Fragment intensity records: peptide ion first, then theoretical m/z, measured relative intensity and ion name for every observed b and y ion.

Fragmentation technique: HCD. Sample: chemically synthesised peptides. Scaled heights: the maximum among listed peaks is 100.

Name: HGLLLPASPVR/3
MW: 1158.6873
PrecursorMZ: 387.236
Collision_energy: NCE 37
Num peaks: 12
175.119 75 y1
186.124 7 y3²⁺
195.088 64 b2
274.187 8 y2
308.172 100 b3
313.685 4 y6²⁺
371.240 29 y3
421.256 67 b4
458.272 49 y4
529.309 52 y5
534.340 27 b5
626.362 39 y6

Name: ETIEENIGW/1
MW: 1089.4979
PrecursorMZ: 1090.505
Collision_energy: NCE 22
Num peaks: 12
262.119 1 y2
344.182 2 b3
375.203 2 y3
473.224 7 b4
489.246 8 y4
602.267 10 b5
618.288 7 y5
716.310 42 b6
747.331 8 y6
829.394 100 b7
860.415 4 y7
886.415 23 b8

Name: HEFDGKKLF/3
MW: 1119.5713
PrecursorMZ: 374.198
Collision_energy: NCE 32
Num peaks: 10
166.086 100 y1
267.109 99 b2
296.694 61 y5²⁺
407.265 26 y3
414.177 23 b3
421.711 11 b7²⁺
529.204 57 b4
535.360 12 y4
592.382 10 y5
714.321 19 b6

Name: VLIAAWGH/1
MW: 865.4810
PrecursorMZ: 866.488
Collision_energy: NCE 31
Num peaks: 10
156.077 76 y1
213.098 91 y2
213.160 30 b2
326.244 21 b3
397.281 34 b4
399.178 100 y3
468.318 30 b5
470.215 59 y4
654.336 14 y6
711.419 27 b7

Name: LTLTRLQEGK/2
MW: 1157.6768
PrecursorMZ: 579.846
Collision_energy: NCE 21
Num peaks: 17
147.113 17 y1
204.134 100 y2
215.139 21 b2
333.177 24 y3
461.235 7 y4
472.780 33 y8²⁺
506.793 4 b9²⁺
523.304 32 y9²⁺
585.372 6 b5
698.456 8 b6
730.421 5 y6
826.515 23 b7
831.468 13 y7
944.552 21 y8
955.557 69 b8
1012.579 15 b9
1045.600 5 y9

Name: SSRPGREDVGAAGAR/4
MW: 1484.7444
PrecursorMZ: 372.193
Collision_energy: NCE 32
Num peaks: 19
152.092 2 y3²⁺
175.071 3 b2
175.119 25 y1
187.611 6 y4²⁺
246.156 9 y2
295.811 8 b8³⁺
303.178 69 y3
321.178 9 b6²⁺
331.172 7 b3
374.215 40 y4
385.699 3 b7²⁺
443.212 100 b8²⁺
445.252 8 y5
485.247 2 b5
492.746 13 b9²⁺
502.273 4 y6
521.257 75 b10²⁺
556.776 21 b11²⁺
578.297 2 y12²⁺